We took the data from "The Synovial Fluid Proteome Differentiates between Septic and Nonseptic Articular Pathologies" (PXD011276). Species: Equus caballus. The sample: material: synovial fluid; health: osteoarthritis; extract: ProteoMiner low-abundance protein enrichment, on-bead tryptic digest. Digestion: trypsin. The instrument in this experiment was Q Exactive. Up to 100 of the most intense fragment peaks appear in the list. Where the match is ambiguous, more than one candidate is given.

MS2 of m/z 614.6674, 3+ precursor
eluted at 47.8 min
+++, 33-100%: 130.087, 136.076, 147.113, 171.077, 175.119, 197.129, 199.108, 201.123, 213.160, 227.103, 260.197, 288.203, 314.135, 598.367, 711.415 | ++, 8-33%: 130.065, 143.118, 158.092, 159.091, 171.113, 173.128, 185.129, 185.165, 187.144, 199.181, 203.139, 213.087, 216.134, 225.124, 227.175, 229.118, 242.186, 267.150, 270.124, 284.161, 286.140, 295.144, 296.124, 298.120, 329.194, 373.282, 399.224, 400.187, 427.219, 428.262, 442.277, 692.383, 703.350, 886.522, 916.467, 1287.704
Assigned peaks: 147.11: y1, 260.20: y2, 373.28: y3, 187.14: y3^2+, 886.52: y8, 1287.70: y12, 227.10: b2, 314.14: b3, 427.22: b4, 130.09: y1-17, 242.19: y2-18, 296.12: b3-18, 199.11: a2, 286.14: a3, 399.22: a4
Assignment: PESLQGESKGDILDILK
ID confidence: 0.99
PTMs: none; Theoretical neutral mass: 1840.9782 Da; Error: +1.2 ppm; Cleavages seen: 8 of 16; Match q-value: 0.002; Protein's organism: Equus caballus; Neutral mass: 1840.980 Da; Specificity: one end was not made by the enzyme